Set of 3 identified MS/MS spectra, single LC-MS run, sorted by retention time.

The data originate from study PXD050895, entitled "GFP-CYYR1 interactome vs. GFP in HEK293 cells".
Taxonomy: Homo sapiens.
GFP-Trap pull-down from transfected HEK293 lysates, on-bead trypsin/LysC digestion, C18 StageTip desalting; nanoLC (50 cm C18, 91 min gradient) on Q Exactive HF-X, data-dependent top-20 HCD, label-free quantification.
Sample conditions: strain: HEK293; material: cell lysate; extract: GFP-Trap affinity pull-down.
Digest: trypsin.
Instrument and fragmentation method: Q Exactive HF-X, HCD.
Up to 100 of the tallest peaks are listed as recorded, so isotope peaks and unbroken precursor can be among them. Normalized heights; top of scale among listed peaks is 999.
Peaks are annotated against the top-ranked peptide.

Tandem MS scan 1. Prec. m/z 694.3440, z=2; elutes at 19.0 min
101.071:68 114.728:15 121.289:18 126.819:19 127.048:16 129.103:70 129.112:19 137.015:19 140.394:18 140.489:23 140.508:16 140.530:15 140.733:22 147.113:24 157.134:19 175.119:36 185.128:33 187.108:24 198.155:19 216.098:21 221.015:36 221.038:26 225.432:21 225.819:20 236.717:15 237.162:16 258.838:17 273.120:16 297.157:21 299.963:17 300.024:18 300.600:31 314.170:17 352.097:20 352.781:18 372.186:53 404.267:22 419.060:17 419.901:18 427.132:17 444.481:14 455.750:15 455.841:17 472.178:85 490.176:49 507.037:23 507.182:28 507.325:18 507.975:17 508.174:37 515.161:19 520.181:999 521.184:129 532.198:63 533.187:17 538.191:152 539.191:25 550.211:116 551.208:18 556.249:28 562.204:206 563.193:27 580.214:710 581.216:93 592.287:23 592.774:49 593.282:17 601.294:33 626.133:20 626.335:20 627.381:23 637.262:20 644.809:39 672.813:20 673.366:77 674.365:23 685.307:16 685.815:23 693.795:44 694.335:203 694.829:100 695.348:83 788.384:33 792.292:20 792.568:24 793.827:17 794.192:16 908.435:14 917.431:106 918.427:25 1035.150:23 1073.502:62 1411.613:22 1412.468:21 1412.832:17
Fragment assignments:
175.119 → y1
404.267 → y3
673.366 → y6
788.384 → y7
917.431 → y8
601.294 → y11(2+)
644.809 → y12(2+)
187.108 → b2
372.186 → b4
592.287 → y11-18(2+)
592.774 → y11-17(2+)
297.157 → b3-18
101.071 → immonium Q
129.112 → immonium R
674.365 → y6 13C
918.427 → y8 13C
Suggested sequence: VSQGVEDGPDTKR 0.90

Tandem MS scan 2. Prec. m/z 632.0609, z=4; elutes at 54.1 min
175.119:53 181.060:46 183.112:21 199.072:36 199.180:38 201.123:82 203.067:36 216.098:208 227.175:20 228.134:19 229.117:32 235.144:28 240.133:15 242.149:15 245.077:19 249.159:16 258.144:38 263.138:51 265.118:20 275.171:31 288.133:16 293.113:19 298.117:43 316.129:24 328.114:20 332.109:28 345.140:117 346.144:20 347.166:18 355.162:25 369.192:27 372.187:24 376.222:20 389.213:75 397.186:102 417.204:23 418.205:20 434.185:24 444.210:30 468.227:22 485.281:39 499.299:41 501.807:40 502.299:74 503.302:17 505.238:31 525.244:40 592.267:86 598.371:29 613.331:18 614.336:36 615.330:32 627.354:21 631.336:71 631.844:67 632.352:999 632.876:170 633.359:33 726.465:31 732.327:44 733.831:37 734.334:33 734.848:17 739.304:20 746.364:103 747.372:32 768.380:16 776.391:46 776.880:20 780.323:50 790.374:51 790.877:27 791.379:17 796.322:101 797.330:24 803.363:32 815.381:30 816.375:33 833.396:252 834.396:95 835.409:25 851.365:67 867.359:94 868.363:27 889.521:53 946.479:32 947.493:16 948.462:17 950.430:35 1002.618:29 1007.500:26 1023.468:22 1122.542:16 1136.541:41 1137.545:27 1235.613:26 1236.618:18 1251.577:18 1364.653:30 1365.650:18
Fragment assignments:
275.171 → y2
389.213 → y3
502.299 → y4
746.364 → y6
833.396 → y7
417.204 → y7(2+)
946.479 → y8
613.331 → y15(3+)
216.098 → b2
345.140 → b3
444.210 → b4
816.375 → b7
733.831 → b12(2+)
790.374 → b13(2+)
258.144 → y2-17
372.187 → y3-17
815.381 → y7-18
199.072 → b2-17
328.114 → b3-17
332.109 → int. SDE
346.144 → b3 13C
503.302 → y4 13C
734.334 → b12(2+) 13C
747.372 → y6 13C
790.877 → b13(2+) 13C
791.379 → b13(2+) 13C2
834.396 → y7 13C
Suggested sequence: SQEVEDKTKEYELLSDELNQK 0.99

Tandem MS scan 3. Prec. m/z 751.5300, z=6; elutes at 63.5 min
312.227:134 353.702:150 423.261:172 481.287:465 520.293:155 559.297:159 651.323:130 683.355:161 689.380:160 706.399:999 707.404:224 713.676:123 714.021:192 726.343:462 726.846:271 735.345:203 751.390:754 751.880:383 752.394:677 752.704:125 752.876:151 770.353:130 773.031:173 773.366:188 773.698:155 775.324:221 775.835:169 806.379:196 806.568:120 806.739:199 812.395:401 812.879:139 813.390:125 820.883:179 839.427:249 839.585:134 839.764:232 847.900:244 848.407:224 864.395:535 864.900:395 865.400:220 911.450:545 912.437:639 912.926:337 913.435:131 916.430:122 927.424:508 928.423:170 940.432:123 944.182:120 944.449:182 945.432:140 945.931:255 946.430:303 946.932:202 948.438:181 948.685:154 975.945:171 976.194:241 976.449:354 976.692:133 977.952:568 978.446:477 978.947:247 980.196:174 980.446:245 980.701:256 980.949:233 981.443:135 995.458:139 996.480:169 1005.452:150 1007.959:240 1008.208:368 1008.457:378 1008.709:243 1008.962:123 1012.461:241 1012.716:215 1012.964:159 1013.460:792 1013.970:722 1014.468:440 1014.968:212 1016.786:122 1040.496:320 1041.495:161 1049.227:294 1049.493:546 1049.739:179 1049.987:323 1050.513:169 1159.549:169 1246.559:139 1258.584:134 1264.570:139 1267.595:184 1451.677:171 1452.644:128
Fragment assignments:
423.261 → y3
911.450 → y7
1040.496 → y8
1264.570 → y10
770.353 → y12(2+)
820.883 → y13(2+)
864.395 → y14(2+)
945.931 → y15(2+)
995.458 → y16(2+)
1016.786 → y25(3+)
312.227 → b3
1159.549 → y9-18
1246.559 → y10-18
1451.677 → y24-18(2+)
864.900 → y14(2+) 13C
865.400 → y14(2+) 13C2
946.430 → y15(2+) 13C
946.932 → y15(2+) 13C2
1041.495 → y8 13C
Suggested sequence: VVIFQQEQENKIQSHSRGEYNVYSTFQSHEPEFDYLK 0.90